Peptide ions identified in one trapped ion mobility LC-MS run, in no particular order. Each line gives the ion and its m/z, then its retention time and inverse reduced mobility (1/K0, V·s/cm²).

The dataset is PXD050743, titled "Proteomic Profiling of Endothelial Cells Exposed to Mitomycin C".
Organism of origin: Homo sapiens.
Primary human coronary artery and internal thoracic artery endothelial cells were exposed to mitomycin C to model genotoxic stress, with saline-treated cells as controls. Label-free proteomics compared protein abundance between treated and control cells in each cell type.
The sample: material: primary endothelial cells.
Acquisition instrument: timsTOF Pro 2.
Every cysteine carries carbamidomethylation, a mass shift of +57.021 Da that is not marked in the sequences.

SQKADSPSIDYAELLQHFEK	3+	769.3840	48.1	1.032
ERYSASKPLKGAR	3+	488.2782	6.4	0.803
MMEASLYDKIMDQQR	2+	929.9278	37.0	1.095
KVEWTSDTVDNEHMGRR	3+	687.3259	13.4	0.902
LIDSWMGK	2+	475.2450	28.2	0.784
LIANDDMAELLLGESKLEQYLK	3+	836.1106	61.0	1.076
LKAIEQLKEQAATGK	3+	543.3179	16.9	0.792
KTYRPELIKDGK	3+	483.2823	9.7	0.786
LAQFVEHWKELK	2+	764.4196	28.6	1.056
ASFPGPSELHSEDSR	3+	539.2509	19.4	0.807
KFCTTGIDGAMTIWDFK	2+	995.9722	52.6	1.151
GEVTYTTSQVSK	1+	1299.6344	11.2	1.536
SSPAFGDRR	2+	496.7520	7.6	0.833
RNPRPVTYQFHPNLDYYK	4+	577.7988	26.0	0.884
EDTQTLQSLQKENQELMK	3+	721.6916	28.7	0.902
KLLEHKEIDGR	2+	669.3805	7.9	0.941
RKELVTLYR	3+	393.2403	14.8	0.739
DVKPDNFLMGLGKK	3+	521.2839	35.7	0.785
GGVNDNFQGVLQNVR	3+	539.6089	37.1	0.809
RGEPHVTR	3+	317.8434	5.5	0.682
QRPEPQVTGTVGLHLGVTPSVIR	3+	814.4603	39.3	1.088
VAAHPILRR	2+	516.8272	8.3	0.846
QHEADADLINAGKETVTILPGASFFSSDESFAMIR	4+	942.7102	60.1	1.138
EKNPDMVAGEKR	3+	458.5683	6.9	0.784
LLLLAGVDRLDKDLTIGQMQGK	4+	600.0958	54.5	0.843
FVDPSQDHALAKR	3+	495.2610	12.2	0.766
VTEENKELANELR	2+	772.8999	15.7	1.018
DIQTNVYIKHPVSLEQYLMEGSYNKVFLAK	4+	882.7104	54.8	1.075
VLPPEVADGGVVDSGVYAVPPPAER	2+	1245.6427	45.0	1.261
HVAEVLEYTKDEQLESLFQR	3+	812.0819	46.8	0.995
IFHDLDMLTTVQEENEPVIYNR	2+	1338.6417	49.9	1.322
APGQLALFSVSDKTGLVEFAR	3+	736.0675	54.5	0.908
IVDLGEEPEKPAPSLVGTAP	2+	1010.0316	39.9	1.159
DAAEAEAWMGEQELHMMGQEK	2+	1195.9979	45.3	1.354